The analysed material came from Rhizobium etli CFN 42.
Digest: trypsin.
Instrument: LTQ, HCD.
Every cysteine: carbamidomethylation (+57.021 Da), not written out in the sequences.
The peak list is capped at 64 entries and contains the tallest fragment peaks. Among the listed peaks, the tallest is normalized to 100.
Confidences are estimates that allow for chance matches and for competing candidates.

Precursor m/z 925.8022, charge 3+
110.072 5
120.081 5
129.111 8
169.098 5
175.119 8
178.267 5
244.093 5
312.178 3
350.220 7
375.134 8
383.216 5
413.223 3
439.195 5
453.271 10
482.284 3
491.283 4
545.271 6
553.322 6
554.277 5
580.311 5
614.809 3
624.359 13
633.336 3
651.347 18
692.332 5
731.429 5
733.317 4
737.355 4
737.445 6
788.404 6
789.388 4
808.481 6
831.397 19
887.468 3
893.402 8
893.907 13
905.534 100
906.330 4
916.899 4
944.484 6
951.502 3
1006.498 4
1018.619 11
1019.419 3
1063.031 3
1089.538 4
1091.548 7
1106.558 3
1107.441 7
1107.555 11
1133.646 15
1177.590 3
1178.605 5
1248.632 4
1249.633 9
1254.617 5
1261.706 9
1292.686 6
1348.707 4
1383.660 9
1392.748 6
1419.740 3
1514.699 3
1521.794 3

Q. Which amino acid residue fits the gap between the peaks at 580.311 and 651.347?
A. Between the peaks lies a gap of 71.036, matching alanine (A), for which the residue mass is 71.037.

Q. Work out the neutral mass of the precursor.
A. That works out to 2774.385 Da: (m/z − 1.00728) × 3.

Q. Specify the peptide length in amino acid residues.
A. 26 residues.

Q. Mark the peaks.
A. 110.072 [imm(H)], 120.081 [imm(F)], 169.098 [int AP], 175.119 [y1], 244.093 [int QD], 312.178 [y2], 350.220 [b3], 375.134 [int MQD], 383.216 [y3], 439.195 [int HTEA], 453.271 [y9^2+], 482.284 [y4], 545.271 [b11-18^2+], 553.322 [y5], 554.277 [b11^2+], 580.311 [b5], 624.359 [y6], 633.336 [b6-18], 651.347 [b6], 692.332 [b13^2+], 737.445 [y7], 808.481 [y8], 905.534 [y9], 1006.498 [b10], 1018.619 [y10], 1063.031 [y20^2+], 1089.538 [b11-18], 1107.555 [b11], 1133.646 [y11], 1254.617 [b12], 1261.706 [y12], 1383.660 [b13], 1392.748 [y13], 1514.699 [b14], 1521.794 [y14]

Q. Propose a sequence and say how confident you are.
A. IVHTEAPGSNTFEMQDIPAIAAVAHR
Match probability: 0.99

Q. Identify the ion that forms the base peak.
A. At m/z 905.534: y9, corresponding to the last 9 residues (PAIAAVAHR), charge 1+.